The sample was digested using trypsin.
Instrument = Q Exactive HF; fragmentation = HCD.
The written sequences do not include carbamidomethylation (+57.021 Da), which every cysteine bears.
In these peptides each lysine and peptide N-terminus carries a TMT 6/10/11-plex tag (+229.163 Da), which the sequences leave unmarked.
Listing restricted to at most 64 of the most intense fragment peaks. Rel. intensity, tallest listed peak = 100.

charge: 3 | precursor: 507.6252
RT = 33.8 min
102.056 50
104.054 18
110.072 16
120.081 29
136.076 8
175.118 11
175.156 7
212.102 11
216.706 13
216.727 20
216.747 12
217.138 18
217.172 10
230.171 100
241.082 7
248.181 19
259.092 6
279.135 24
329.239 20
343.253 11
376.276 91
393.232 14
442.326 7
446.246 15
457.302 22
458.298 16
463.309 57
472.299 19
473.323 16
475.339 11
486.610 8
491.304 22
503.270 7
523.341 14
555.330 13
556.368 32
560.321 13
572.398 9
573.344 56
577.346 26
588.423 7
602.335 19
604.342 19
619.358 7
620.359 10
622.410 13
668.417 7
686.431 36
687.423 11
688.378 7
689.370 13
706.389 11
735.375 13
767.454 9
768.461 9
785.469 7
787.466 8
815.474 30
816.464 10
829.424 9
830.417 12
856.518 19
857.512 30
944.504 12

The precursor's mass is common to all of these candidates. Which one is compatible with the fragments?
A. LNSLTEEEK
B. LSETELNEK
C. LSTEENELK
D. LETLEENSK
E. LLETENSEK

D fits best.

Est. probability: 99%
Peak identities:
102.056	immonium E
230.171	whole tag
343.253	b1
376.276	y1
463.309	y2
472.299	b2
555.330	b3-H2O
560.321	y3-NH3
573.344	b3
577.346	y3
668.417	b4-H2O
686.431	b4
688.378	y4-H2O
689.370	y4-NH3
706.389	y4
815.474	b5
944.504	b6